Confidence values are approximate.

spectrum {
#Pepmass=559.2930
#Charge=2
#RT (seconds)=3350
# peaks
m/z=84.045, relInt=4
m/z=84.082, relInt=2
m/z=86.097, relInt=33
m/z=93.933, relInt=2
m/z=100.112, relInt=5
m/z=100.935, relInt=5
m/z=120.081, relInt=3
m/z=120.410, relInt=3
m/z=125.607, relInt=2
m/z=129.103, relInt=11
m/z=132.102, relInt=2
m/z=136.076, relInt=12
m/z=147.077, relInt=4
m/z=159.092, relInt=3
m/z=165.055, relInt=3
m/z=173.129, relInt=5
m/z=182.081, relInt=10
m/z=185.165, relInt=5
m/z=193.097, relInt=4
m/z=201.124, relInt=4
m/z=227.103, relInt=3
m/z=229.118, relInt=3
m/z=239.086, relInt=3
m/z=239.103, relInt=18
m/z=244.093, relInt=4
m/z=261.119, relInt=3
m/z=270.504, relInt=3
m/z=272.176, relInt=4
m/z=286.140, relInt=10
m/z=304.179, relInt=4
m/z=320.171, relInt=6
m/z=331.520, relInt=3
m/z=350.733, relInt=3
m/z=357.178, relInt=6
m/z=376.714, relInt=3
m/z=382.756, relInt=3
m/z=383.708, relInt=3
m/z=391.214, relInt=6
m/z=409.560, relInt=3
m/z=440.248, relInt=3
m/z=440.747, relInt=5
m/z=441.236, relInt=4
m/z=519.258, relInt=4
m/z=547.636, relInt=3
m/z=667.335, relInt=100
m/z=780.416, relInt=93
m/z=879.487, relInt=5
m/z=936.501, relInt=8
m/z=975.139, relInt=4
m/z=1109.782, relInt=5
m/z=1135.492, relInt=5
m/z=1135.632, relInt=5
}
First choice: FRHPEIVGY
How sure: 99%
Not ruled out: none in contention
Mass error: -0.2 ppm | Matched intensity: 65% | Cleavages seen: 6 of 8 | Protein: Dynamin-binding protein (DNMBP, Q6XZF7) | Organism: Homo sapiens | Order not fixed by the main ion series: F1-R2, P4-E5
Labelled peaks: E-H2O immonium (84.045) | L/I immonium (86.097) | F immonium (120.081) | Y immonium (136.076) | y1 (182.081) | int(PE) (227.103) | y2 (239.103) | b2 (304.179) | b7²⁺ (440.248) | b3 (441.236) | b5 (667.335) | b6 (780.416) | b7 (879.487) | b8 (936.501)

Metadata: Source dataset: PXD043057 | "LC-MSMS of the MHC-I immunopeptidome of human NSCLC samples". Biological source: Homo sapiens. Protease digestion: not performed. Acquisition instrument: orbitrap.